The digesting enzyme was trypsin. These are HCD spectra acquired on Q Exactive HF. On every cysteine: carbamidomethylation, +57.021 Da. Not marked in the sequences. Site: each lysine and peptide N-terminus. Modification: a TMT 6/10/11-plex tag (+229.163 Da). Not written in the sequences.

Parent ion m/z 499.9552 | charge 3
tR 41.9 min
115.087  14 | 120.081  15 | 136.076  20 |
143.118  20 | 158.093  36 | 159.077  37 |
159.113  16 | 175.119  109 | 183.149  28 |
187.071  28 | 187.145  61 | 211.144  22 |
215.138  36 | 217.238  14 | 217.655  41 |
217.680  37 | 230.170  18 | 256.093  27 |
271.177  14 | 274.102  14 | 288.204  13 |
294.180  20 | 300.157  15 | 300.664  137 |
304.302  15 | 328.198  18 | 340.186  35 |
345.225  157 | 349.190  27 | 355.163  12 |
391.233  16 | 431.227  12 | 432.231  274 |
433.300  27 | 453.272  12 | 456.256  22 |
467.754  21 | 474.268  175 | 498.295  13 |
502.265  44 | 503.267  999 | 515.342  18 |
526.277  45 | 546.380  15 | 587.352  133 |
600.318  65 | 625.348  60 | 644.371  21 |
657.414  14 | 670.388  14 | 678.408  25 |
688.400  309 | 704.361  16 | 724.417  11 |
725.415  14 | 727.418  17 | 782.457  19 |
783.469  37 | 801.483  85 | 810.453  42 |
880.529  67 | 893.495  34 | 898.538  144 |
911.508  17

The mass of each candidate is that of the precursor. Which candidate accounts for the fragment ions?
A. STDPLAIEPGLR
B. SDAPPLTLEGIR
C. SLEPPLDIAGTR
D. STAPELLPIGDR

Answer: B

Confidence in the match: 99%
Assignments: 503.267 b3, 688.400 y6, 432.231 b2, 474.268 y4, 345.225 y3, 898.538 y8, 587.352 y5, 175.119 y1, 801.483 y7, 880.529 y8-H2O, 600.318 b4, 187.145 internal LT-CO, 810.453 b6, 783.469 y7-H2O, 159.077 internal DA-CO, 215.138 internal LT, 158.093 y1-NH3, 893.495 b7-H2O, 183.149 internal PL-CO, 187.071 internal DA, 456.256 y4-H2O, 211.144 internal PL, 294.180 y5 2+, 230.170 whole tag, 328.198 y3-NH3, 911.508 b7, 300.157 internal LEG, 271.177 y2-NH3, 670.388 y6-H2O, 288.204 y2, 498.295 y9 2+